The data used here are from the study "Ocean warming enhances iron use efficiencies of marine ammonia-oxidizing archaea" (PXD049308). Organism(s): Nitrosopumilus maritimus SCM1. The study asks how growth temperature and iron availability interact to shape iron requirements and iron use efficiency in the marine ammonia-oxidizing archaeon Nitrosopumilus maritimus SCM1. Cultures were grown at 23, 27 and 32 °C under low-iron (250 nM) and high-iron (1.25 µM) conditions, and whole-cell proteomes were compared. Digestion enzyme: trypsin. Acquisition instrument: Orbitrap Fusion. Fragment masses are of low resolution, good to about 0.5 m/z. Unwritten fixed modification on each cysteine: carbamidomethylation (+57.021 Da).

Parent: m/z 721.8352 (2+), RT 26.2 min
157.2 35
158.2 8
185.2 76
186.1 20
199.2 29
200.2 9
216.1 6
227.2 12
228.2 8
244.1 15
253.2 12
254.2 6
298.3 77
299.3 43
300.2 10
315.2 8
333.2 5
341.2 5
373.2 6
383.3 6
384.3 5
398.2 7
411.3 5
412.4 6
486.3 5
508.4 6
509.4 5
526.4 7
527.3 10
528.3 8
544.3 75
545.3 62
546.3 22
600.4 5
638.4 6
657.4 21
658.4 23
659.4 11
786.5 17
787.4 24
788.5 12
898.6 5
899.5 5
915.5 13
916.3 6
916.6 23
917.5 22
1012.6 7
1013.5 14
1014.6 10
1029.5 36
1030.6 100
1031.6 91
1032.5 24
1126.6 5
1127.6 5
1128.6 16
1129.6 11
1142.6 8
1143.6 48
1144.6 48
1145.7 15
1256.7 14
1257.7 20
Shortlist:
1. NEAPDYWGYTVK	high, 90%
Elemental formula: C67H91N15O21
Calculated mass: 1441.6514 Da
Backbone bonds with an ion: 4 of 11
Protein: RNA methyltransferase protein (Nmar_0810, A9A5J5)
Organism: Nitrosopumilus maritimus
Order taken from the database: N1-E2, Y6-K12
Peak labels:
mz,ion
216.1,a_2
227.2,b_2-NH3
244.1,b_2
298.3,b_3-NH3
315.2,b_3
412.4,b_4
527.3,b_5
600.4,y_10++
898.6,y_7-H2O
915.5,b_8-H2O
916.3,b_8-NH3
916.6,y_7
1013.5,y_8-H2O
1014.6,y_8-H2O iso1
1031.6,y_8
1032.5,y_8 iso1
1128.6,y_9
1129.6,y_9 iso1